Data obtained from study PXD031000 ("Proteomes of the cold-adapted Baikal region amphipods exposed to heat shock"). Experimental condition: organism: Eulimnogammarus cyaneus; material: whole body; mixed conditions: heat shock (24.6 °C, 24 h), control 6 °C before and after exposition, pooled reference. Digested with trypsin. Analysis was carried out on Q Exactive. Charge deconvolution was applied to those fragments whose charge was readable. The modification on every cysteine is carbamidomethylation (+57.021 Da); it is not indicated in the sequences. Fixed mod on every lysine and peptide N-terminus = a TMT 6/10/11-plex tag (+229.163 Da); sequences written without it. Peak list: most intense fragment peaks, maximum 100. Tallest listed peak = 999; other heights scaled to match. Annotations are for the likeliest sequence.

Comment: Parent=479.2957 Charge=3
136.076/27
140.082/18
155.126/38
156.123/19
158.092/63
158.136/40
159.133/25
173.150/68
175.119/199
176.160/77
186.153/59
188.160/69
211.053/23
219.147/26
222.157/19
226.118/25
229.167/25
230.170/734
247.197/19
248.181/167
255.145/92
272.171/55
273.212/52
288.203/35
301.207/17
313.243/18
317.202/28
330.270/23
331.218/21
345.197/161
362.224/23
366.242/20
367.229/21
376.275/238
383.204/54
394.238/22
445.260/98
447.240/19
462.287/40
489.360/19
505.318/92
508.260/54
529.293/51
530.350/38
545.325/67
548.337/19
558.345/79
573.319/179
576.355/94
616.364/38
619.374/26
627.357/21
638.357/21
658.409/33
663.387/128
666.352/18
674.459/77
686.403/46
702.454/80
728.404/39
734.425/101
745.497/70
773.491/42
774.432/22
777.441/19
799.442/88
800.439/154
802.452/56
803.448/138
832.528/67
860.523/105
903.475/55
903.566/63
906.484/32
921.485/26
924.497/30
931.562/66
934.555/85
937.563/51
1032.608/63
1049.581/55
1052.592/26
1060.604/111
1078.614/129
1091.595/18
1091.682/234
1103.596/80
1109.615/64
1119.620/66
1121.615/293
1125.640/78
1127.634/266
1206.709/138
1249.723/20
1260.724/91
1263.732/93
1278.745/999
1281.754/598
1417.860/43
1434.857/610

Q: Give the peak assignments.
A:
230.170  intact tag
376.275  y1
1091.682  y6
345.197  b1
663.387  y4
1060.604  b6
860.523  b4
734.425  y5
576.355  y3
505.318  y2
702.454  b2
558.345  y3-18
674.459  a2
745.497  a3
832.528  a4
931.562  b5
1032.608  a6
903.566  a5
773.491  b3
317.202  a1

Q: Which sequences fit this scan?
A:
#1 DKASAEK (prob. 99%)

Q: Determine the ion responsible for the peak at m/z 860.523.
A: The ion observed at m/z 860.523 is b4. It represents the first 4 residues (DKAS), charge 1+.

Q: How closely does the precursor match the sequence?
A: With a calculated m/z of 479.2956, the error comes to +0.1 ppm.

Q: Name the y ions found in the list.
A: y1, y2, y3, y4, y5 and y6.

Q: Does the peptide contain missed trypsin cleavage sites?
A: Yes, 1: after K2.